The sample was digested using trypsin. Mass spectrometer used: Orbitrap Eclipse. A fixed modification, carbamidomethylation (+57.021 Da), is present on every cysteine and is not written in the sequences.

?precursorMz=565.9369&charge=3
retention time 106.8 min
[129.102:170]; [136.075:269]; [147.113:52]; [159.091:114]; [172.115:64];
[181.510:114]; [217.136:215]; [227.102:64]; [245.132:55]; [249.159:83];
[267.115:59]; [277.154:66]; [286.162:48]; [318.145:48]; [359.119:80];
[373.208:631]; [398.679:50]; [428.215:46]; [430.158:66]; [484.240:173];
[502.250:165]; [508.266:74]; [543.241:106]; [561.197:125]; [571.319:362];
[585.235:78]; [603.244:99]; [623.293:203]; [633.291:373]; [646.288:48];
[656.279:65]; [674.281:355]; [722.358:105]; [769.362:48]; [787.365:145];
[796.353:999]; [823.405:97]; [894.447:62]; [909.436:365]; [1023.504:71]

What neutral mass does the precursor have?
Result 1694.789 Da; calc: (m/z − 1.00728) × 3.

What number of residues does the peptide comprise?
15 residues in total.

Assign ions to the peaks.
y_1-H2O 129.10 | imm Y 136.08 | y_1 147.11 | a_2 217.14 | internal EP 227.10 | b_2 245.13 | internal IY-CO 249.16 | internal IY 277.15 | internal DAGD 359.12 | y_3 373.21 | y_6^2 398.68 | y_4-H2O 484.24 | y_4 502.25 | b_6-H2O 585.24 | b_6 603.24 | y_5 633.29 | a_7 646.29 | b_7 674.28 | b_8 787.37 | y_6 796.35 | y_7 909.44

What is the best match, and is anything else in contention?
{"MIDAGDALIYMEPEK": "99%"}

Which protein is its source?
Leucine--tRNA ligase, cytoplasmic (LARS1, Q9P2J5), residues 498 to 512.

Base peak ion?
The signal at m/z 796.353 corresponds to y_6, namely the last 6 residues (YMEPEK), charge 1+.